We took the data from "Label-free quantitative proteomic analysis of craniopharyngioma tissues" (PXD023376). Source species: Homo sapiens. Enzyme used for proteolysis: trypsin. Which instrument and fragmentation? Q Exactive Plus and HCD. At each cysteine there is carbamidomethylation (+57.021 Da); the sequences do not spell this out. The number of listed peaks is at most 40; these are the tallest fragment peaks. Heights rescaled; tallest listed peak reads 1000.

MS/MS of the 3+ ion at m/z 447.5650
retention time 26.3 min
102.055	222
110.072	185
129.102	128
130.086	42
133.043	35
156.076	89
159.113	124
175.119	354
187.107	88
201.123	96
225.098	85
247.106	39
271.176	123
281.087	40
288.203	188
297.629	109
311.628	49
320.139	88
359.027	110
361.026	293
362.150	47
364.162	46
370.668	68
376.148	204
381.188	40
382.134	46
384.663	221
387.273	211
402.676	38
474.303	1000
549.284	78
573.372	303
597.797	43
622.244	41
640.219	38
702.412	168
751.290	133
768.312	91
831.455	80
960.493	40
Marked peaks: 102.055 [imm(E)], 110.072 [imm(H)], 159.113 [internal VS-CO], 175.119 [y1], 187.107 [internal VS], 247.106 [b4-NH3++], 271.176 [y2-NH3], 288.203 [y2], 311.628 [b5-NH3++], 320.139 [b5++], 364.162 [b3-NH3], 376.148 [b6-NH3++], 381.188 [b3], 382.134 [internal N[Deamidated]HE], 384.663 [b6++], 387.273 [y3], 474.303 [y4], 549.284 [y9++], 573.372 [y5], 597.797 [y10-H2O++], 622.244 [b5-NH3], 702.412 [y6], 751.290 [b6-NH3], 768.312 [b6], 831.455 [y7], 960.493 [y8]
Rank 1: KN[Deamidated]HEEEVSVLR
P(correct): 99%
Could also be: none in contention
Mods: deamidation on N2
Chemical formula: C56H93N17O21
Theoretical neutral mass: 1339.6732 Da
Error: -0.0 ppm
Bond coverage: 9 of 10
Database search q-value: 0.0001
Species: Homo sapiens